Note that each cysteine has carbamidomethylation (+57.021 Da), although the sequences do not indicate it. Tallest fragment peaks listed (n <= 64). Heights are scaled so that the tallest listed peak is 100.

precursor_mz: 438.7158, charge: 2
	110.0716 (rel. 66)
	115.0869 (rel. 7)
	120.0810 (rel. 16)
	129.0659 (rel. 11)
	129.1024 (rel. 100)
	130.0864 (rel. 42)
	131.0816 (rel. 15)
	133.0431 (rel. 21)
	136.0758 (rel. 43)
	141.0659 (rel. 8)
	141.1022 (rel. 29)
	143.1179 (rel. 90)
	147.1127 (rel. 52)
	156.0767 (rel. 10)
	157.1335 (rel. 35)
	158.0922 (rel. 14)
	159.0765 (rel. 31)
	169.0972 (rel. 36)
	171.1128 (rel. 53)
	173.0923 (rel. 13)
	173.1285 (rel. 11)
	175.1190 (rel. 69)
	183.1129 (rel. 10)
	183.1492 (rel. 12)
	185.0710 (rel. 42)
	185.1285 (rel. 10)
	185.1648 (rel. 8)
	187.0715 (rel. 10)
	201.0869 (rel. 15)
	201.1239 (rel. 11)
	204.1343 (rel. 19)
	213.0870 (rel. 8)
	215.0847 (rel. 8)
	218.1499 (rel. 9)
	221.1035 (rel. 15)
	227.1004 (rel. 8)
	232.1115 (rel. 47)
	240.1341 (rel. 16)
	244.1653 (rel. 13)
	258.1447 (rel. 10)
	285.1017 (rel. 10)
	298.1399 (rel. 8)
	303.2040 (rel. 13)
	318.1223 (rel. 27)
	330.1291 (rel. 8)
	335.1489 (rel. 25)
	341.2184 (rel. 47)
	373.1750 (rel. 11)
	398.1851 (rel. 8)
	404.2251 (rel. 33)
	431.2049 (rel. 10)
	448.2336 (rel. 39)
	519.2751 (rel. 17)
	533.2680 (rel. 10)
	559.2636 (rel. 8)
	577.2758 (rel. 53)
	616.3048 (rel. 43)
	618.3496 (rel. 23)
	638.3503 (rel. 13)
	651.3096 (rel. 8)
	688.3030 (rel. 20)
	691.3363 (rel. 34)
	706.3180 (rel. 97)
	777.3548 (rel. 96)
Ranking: {"VAEELCR": "99%"}
Modifications: only the fixed ones | Formula: C35H61N11O13S | Monoisotopic mass: 875.4171 Da | Error: -0.1 ppm | Cleavages seen: 6 of 6 | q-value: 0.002 | Observed mass: 875.417 Da | Order not fixed by the main ion series: none
Fragment matches:
- immonium C(cam), 133.0431
- a2, 143.1179
- y1-NH3, 158.0922
- b2, 171.1128
- y1, 175.1190
- y2-NH3, 318.1223
- internal AEE, 330.1291
- y2, 335.1489
- y3-NH3, 431.2049
- y3, 448.2336
- y4-H2O, 559.2636
- y4, 577.2758
- y5-H2O, 688.3030
- y5, 706.3180
- y6, 777.3548

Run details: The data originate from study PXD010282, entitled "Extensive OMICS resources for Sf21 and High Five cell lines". Species listed for the study: Spodoptera frugiperda and Trichoplusia ni. Protease for the digest: trypsin. Where isotope peaks gave a fragment's charge, it was converted to its singly charged m/z.